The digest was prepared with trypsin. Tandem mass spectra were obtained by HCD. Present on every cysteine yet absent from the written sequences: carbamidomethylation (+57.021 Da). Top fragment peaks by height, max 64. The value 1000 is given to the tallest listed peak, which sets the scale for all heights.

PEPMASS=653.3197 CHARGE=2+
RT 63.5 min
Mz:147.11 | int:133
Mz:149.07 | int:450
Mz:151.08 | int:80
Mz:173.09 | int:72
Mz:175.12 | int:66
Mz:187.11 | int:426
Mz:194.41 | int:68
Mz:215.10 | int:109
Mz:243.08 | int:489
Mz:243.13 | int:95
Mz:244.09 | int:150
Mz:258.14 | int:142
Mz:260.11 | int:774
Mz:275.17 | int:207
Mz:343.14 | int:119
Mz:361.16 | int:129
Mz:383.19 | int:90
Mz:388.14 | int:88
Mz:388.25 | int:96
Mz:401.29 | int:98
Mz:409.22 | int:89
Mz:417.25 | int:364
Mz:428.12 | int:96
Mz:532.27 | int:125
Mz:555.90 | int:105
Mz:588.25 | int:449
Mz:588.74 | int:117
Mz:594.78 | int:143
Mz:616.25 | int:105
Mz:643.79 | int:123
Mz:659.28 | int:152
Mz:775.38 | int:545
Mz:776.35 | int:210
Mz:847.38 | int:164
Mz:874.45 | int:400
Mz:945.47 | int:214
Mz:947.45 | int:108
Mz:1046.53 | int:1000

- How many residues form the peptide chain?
  11 residues in total.

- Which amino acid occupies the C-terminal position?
  Lysine (K).

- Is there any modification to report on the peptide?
  No reportable modification.

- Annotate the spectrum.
  1046.53: y9+ | 260.11: b2+ | 775.38: y6+ | 243.08: b2-NH3+ | 874.45: y7+ | 945.47: y8+ | 275.17: y2+ | 258.14: y2-NH3+ | 147.11: y1+ | 361.16: b3+ | 343.14: b3-H2O+ | 388.25: y3+ | 243.13: internal EI | 388.14: internal EEE | 173.09: internal TA

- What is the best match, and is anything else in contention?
  MQTAVEEEIQK
Probability: 99%
Next best: none close

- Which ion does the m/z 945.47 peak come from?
  m/z 945.47 represents y8+, namely the last 8 residues (AVEEEIQK), charge 1+.

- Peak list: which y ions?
  y1, y2, y3, y6, y7, y8 and y9.